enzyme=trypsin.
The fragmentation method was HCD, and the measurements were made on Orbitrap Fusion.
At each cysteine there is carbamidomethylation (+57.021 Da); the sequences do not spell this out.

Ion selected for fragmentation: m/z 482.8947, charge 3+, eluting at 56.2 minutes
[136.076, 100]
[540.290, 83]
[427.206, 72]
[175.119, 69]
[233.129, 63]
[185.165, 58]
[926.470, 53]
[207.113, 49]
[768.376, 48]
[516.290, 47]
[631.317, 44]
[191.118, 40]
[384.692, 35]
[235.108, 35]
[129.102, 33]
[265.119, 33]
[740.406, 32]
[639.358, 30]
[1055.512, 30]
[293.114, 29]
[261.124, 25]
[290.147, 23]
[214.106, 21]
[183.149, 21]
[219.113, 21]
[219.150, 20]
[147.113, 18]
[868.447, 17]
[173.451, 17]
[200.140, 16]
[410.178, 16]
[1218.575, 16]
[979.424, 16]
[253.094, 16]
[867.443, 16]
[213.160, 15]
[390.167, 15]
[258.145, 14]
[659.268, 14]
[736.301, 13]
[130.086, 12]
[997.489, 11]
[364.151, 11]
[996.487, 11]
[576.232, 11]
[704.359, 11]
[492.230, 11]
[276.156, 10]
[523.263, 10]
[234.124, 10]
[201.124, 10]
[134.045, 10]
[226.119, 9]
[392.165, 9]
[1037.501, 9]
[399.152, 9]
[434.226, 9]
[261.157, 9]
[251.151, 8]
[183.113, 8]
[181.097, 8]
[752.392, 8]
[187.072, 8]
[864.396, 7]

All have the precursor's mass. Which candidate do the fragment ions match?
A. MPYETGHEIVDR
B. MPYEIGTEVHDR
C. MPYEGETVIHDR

Option C: MPYEGETVIHDR. Totals of matched b and y ions: 6 for A, 8 for B and 11 for C.

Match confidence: 0.99
Fragment ions: 136.076 is immonium Y | 540.290 is y4 | 427.206 is y3 | 175.119 is y1 | 926.470 is y8 | 740.406 is y6 | 639.358 is y5 | 1055.512 is y9 | 290.147 is y2 | 214.106 is y3²⁺ | 410.178 is y3-NH3 | 1218.575 is y10 | 390.167 is internal PYE | 576.232 is internal PYEGE | 523.263 is y4-NH3 | 392.165 is b3 | 1037.501 is y9-H2O
Likely also present: IVAYEVHDNGIGR, 3+, precursor 481.58. Ions: 213.160 is b2 | 516.290 is y5 | 631.317 is y6 | 768.376 is y7 | 867.443 is y8 | 996.487 is y9